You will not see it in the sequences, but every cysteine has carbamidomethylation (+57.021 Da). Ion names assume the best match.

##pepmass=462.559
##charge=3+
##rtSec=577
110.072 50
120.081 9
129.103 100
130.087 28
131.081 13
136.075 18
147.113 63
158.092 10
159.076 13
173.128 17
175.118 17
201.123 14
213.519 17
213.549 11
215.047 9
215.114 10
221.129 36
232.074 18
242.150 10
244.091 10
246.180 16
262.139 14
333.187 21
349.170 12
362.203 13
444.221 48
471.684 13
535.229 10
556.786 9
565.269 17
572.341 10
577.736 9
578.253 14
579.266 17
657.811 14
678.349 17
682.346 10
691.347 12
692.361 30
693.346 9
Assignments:
m/z 147.113: y1 +K
m/z 246.180: y2 +V
m/z 173.128: y3^2+ +V
m/z 556.786: y9^2+
m/z 657.811: y11^2+ +SD
m/z 159.076: b2 +AS
m/z 471.684: b8^2+
m/z 129.103: y1-H2O
m/z 130.087: y1-NH3
m/z 444.221: y7-NH3^2+
m/z 131.081: a2
m/z 110.072: Imm-H
m/z 136.075: Imm-Y
Peptide: ASDAHCHYVVVK
Chance of being right: 99%
Modified residues: only the fixed ones; Calculated monoisotopic mass: 1384.6558 Da; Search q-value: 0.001; Source protein: Acyl-coenzyme A oxidase (acox1, F1R071); Protein's organism: Danio rerio; Precursor neutral mass: 1384.655 Da; Residues whose order the peaks leave open: A4-Y8

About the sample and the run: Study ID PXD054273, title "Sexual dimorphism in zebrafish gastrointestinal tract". The biological material was derived from Danio rerio. Sample details: material: gastrointestinal tract. Digestion: trypsin. The instrument in this experiment was Q Exactive HF; ions were fragmented by HCD.